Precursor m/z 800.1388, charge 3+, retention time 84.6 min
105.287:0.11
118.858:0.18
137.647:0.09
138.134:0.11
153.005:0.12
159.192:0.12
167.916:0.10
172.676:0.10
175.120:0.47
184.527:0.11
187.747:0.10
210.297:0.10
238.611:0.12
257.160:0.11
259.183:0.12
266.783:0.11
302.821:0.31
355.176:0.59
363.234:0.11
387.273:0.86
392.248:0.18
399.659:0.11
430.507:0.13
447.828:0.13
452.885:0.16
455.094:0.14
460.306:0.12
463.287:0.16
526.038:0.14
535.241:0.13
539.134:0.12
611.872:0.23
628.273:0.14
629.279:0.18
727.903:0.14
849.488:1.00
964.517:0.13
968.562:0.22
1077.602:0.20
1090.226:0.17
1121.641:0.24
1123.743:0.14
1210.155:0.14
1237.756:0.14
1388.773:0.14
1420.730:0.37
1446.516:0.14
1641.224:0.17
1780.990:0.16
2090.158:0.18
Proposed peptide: (+304.21)-SAPTK(+304.21)EVLDSFLDLVR
Est. probability: 0.99
Chemical formula: C96[13C]14H182N22[15N]4O32 | Mass error: +7.5 ppm | Cleavages seen: 8 of 15 | Source protein: Amino acid transporter (Slc1a5, Q5U647) | Measured neutral mass: 2397.395 Da | Order taken from the database: P3-E6, S10-D13, L14-V15
Matched peaks: 175.120 y1, 387.273 y3, 849.488 y7, 964.517 y8, 1077.602 y9, 968.562 y14(2+), 392.248 b1, 463.287 b2, 611.872 b6(2+), 257.160 y2-NH3

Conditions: Sample source (organism): Mus musculus. The study examines how protein solubility (the insoluble proteome) changes in mouse white adipose tissue with aging. Soluble and insoluble tissue fractions were labeled with 18-plex TMT, pooled into one mix, and analyzed as a series of basic pH reverse phase fractions. The peptides result from digestion with trypsin. The instrument was Q Exactive HF, and the fragmentation method was HCD.